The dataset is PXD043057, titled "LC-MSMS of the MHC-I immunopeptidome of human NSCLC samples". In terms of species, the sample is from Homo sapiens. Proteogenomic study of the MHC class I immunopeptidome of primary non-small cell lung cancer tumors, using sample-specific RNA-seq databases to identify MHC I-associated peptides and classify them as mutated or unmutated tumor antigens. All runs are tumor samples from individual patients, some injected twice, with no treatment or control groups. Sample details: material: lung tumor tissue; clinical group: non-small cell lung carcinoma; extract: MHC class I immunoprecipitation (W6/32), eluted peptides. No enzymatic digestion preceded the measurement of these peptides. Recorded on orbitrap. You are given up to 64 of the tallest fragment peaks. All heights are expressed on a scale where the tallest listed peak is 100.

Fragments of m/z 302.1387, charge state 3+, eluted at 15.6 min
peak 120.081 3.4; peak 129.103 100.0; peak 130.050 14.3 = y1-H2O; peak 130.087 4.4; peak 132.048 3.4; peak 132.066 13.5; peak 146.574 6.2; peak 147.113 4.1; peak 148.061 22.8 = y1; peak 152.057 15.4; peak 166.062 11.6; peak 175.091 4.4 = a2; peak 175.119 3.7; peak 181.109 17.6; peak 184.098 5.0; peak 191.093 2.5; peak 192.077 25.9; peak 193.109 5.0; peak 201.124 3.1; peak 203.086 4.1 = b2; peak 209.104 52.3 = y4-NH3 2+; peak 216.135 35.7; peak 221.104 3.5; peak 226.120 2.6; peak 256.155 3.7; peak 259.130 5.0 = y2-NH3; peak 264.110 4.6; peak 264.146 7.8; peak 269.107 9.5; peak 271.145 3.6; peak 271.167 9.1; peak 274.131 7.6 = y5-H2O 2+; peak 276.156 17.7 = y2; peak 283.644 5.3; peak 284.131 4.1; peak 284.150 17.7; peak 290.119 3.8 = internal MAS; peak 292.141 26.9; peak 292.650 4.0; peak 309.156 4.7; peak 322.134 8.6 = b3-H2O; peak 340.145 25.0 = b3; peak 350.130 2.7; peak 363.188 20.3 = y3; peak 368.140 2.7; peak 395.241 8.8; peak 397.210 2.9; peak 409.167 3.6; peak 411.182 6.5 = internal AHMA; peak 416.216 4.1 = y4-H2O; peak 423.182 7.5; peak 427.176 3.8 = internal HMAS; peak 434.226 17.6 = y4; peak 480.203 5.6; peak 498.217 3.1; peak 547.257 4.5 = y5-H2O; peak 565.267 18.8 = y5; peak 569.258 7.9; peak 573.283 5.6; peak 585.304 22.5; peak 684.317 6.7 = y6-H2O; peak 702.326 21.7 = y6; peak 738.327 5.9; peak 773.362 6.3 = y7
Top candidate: MAHMASKE (99%)
Mods: none; Calculated mass: 903.3943 Da; From protein: Glyceraldehyde-3-phosphate dehydrogenase (GAPDH, P04406); Location: 328-335; Species: Homo sapiens